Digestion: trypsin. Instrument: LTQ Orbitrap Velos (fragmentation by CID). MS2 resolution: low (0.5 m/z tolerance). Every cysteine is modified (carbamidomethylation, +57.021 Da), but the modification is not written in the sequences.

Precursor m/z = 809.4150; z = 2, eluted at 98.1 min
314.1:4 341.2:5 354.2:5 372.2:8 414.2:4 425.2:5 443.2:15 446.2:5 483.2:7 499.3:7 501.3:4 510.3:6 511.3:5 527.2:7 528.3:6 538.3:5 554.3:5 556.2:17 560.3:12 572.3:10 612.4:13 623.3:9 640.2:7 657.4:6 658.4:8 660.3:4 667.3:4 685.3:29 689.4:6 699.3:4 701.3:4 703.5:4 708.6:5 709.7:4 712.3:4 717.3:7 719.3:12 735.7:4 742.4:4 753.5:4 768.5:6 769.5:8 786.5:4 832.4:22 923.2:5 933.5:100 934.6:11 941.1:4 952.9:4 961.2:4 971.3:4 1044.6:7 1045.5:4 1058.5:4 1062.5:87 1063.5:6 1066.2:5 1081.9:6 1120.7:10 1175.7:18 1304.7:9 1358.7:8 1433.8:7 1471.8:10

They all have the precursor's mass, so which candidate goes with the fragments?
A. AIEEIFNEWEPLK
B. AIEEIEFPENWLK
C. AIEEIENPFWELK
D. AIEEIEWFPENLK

B
b and y ion matches: 11 for A, 18 for B, 12 for C and 12 for D.

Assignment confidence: 99%
Peak annotations: 314.1: b3, 425.2: b4-H2O, 443.2: b4, 446.2: y3, 538.3: b5-H2O, 556.2: b5, 560.3: y4, 657.4: a6, 667.3: b6-H2O, 685.3: b6, 689.4: y5, 717.3: y11^2, 768.5: y6-H2O, 786.5: y6, 832.4: b7, 933.5: y7, 934.6: y7 iso1, 1044.6: y8-H2O, 1058.5: b9, 1062.5: y8, 1063.5: y8 iso1, 1175.7: y9, 1304.7: y10, 1358.7: b11, 1433.8: y11, 1471.8: b12